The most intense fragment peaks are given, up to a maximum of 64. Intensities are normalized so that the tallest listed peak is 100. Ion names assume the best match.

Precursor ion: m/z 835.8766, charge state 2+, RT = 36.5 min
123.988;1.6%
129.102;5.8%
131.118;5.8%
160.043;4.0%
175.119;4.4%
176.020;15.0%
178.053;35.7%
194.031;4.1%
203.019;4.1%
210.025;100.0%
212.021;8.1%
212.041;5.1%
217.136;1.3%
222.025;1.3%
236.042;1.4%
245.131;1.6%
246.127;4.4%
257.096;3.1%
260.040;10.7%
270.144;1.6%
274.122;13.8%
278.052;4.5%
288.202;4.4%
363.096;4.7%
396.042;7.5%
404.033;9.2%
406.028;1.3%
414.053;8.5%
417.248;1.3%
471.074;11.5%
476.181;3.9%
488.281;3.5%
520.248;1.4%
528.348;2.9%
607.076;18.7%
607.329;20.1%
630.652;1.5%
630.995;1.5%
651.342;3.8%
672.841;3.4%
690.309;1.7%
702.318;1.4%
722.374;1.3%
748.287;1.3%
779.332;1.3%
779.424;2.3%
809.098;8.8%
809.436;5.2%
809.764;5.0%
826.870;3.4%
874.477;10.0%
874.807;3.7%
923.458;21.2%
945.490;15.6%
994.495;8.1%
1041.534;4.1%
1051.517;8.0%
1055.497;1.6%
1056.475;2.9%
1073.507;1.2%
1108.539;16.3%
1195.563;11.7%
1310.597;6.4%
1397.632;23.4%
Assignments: 175.12 = y1 +R | 288.20 = y2 +I | 417.25 = y3 +E | 488.28 = y4 +A | 651.34 = y5 +Y | 923.46 = y9 | 994.50 = y10 +A | 1051.52 = y11 +G | 1108.54 = y12 +G | 1195.56 = y13 +S | 1310.60 = y14 +D | 1397.63 = y15 +S | 779.33 = y16^2 +C(cam) | 274.12 = b2 +IC(cam) | 476.18 = b4 +SD | 748.29 = b8 | 690.31 = y15-H2O^2 | 246.13 = a2 | 826.87 = precursor-H2O^2 | 363.10 = int. C(cam)SD
Sequence: IC(cam)SDSGGASGGAYAEIR - 99%
Elemental formula: C67H107N21O27S; Monoisotopic mass: 1669.7366 Da; Precursor error: +1.2 ppm; Cleavages seen: 13 of 16; Stretches of unproven order: S9-A12

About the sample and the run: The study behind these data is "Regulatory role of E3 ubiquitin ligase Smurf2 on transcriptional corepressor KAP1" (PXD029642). Derived from Homo sapiens. The enzyme used for digestion was trypsin. MS2 spectra: HCD, acquired on Q Exactive.